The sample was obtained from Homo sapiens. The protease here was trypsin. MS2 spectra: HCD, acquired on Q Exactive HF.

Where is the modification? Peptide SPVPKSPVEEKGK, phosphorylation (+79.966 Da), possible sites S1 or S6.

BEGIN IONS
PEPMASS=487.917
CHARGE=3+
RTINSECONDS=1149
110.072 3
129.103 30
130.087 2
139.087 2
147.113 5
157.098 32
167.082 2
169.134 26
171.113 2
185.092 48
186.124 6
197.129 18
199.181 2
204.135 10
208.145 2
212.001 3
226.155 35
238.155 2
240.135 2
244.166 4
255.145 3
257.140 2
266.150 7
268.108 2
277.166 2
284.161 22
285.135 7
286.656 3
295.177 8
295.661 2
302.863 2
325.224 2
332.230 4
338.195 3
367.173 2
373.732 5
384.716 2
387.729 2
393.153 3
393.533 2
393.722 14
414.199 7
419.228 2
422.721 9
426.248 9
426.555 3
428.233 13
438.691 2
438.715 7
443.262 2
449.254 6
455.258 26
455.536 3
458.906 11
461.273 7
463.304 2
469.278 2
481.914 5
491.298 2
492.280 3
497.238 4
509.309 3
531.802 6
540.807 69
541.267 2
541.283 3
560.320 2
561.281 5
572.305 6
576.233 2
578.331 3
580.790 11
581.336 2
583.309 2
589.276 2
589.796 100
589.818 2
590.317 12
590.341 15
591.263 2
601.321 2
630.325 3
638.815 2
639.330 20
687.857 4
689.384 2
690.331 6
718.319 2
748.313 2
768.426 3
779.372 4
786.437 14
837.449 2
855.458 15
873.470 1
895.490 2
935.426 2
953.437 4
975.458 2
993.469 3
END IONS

Modification site S6, peptide SPVPKS(+79.97)PVEEKGK. The site that agrees with b2 at 185.092, b3 at 284.161 and y10++ at 589.796 is S6 and not S1.

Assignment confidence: confident, 99%
Annotated peaks: y1-H2O (129.103), y1-NH3 (130.087), y1 (147.113), a2 (157.098), b2-H2O (167.082), int PV-CO (169.134), b2 (185.092), y2-H2O (186.124), int PV (197.129), y2 (204.135), int PK (226.155), b3-H2O (266.150), b3 (284.161), y5-H2O++ (286.656), y5++ (295.661), int VPK (325.224), y3 (332.230), b7-H3PO4++ (338.195), y7-H2O++ (384.716), b8-H3PO4++ (387.729), int PKS(+79.97) (393.153), y10+++ (393.533), y7++ (393.722), y11+++ (426.555), y8-H3PO4++ (428.233), y4-H2O (443.262), precursor-H3PO4+++ (455.258), y12+++ (458.906), y4 (461.273), precursor-H2O+++ (481.914), b5-H2O (491.298), b5-NH3 (492.280), b5 (509.309), y10-H3PO4++ (540.807), y9++ (541.267), y5-H2O (572.305), b6-H3PO4 (578.331), y10-H2O++ (580.790), int PVEEK (583.309), int PVPKS(+79.97) (589.276), y10++ (589.796), y5 (590.317), y11-H3PO4++ (590.341), y11-H2O++ (630.325), y11++ (639.330), y12++ (687.857), y6 (689.384), int PKS(+79.97)PVE (718.319), y7-H2O (768.426), y7 (786.437), y8-H3PO4 (855.458), y8-H2O (935.426), y8 (953.437)